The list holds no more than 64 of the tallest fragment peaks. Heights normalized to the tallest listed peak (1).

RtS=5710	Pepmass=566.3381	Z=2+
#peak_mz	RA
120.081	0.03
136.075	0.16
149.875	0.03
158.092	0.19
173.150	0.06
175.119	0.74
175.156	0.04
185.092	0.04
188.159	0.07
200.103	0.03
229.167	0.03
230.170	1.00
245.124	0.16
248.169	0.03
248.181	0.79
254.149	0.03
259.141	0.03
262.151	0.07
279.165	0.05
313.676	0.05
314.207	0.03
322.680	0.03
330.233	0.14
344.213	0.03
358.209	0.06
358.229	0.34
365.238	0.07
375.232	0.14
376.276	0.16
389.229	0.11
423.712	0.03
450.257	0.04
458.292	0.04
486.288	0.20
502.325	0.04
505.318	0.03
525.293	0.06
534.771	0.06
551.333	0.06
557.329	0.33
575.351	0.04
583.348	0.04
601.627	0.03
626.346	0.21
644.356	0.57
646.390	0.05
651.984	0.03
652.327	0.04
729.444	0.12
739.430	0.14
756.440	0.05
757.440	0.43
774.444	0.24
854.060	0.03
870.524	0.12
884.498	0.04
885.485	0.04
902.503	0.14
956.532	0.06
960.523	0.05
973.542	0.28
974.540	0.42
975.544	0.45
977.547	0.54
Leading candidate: (tmt)-QQASIISR
Match confidence: 99%
Formula: C45[13C]4H87N14[15N]O15
Monoisotopic mass: 1130.6611 Da
Precursor error: +0.5 ppm
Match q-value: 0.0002
Protein: Intraflagellar transport protein 81 homolog (IFT81, Q8WYA0)
Taxon: Homo sapiens
Measured neutral mass: 1130.662 Da
Ion assignments: [(158.092, "y1-NH3"), (175.119, "y1"), (200.103, "internal-QA"), (230.170, "tag ion"), (245.124, "y2-NH3"), (262.151, "y2"), (314.207, "internal-SII"), (330.233, "a1"), (358.209, "y3-NH3"), (358.229, "b1"), (375.232, "y3"), (458.292, "a2"), (486.288, "b2"), (557.329, "b3"), (575.351, "y5"), (626.346, "b4-H2O"), (644.356, "b4"), (646.390, "y6"), (729.444, "a5"), (739.430, "b5-H2O"), (756.440, "y7-H2O"), (757.440, "b5"), (774.444, "y7"), (870.524, "b6")]

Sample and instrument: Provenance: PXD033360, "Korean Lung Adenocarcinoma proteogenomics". Sample source (organism): Homo sapiens. Recorded for this sample: material: lung tissue; clinical group: never-smoker lung adenocarcinoma without EGFR or ALK alteration; extract: tryptic peptides, high-pH reversed-phase fraction, global proteome; fraction: 10. Proteins were digested with trypsin. The mass spectrometer used was Q Exactive, with HCD as the fragmentation method.